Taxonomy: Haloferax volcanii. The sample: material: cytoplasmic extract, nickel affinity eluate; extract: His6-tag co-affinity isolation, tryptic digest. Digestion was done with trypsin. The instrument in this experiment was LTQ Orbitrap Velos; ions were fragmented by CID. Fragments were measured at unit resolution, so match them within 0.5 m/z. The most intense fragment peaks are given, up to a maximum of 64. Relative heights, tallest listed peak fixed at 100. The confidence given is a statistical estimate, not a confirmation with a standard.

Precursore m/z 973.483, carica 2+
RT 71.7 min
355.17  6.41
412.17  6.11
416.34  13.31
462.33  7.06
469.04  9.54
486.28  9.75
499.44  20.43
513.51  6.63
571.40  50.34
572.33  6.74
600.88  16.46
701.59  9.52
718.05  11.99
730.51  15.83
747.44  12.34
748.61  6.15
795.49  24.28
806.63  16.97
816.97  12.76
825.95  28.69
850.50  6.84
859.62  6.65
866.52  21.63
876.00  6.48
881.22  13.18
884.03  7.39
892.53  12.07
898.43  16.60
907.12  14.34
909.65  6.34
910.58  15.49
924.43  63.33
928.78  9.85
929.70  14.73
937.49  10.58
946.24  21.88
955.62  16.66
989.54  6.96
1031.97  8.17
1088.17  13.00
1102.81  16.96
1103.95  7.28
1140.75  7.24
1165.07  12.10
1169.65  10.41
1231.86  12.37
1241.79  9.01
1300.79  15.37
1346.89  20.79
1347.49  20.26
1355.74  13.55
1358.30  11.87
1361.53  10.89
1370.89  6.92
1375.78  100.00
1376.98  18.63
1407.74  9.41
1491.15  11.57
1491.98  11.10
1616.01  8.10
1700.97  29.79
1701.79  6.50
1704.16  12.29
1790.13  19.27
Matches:
1. VREADGSEELLFPQEAR - firm
Mods: none; From protein: DNA-directed RNA polymerase (FQA18_06735, A0A558GC96); Residues: 72-88; Organism: Haloferax volcanii; Observed mass: 1944.951 Da
Annotated peaks:
355.17  6.41 "n/a"
412.17  6.11 "n/a"
416.34  13.31 "n/a"
462.33  7.06 "n/a"
469.04  9.54 "n/a"
486.28  9.75 "y4-NH3"
499.44  20.43 "n/a"
513.51  6.63 "n/a"
571.40  50.34 "b5"
572.33  6.74 "b5 isotope"
600.88  16.46 "n/a"
701.59  9.52 "n/a"
718.05  11.99 "n/a"
730.51  15.83 "y6-NH3"
747.44  12.34 "y6"
748.61  6.15 "y6 isotope"
795.49  24.28 "n/a"
806.63  16.97 "n/a"
816.97  12.76 "n/a"
825.95  28.69 "n/a"
850.50  6.84 "n/a"
859.62  6.65 "n/a"
866.52  21.63 "n/a"
876.00  6.48 "n/a"
881.22  13.18 "n/a"
884.03  7.39 "n/a"
892.53  12.07 "n/a"
898.43  16.60 "n/a"
907.12  14.34 "n/a"
909.65  6.34 "n/a"
910.58  15.49 "n/a"
924.43  63.33 "y16++"
928.78  9.85 "n/a"
929.70  14.73 "n/a"
937.49  10.58 "n/a"
946.24  21.88 "n/a"
955.62  16.66 "y8-H2O or b9-H2O"
989.54  6.96 "n/a"
1031.97  8.17 "n/a"
1088.17  13.00 "n/a"
1102.81  16.96 "y9"
1103.95  7.28 "y9 isotope"
1140.75  7.24 "n/a"
1165.07  12.10 "n/a"
1169.65  10.41 "n/a"
1231.86  12.37 "y10"
1241.79  9.01 "n/a"
1300.79  15.37 "y11-H2O"
1346.89  20.79 "b12"
1347.49  20.26 "n/a"
1355.74  13.55 "n/a"
1358.30  11.87 "n/a"
1361.53  10.89 "n/a"
1370.89  6.92 "n/a"
1375.78  100.00 "y12"
1376.98  18.63 "n/a"
1407.74  9.41 "n/a"
1491.15  11.57 "n/a"
1491.98  11.10 "n/a"
1616.01  8.10 "n/a"
1700.97  29.79 "b15"
1701.79  6.50 "b15 isotope"
1704.16  12.29 "n/a"
1790.13  19.27 "n/a"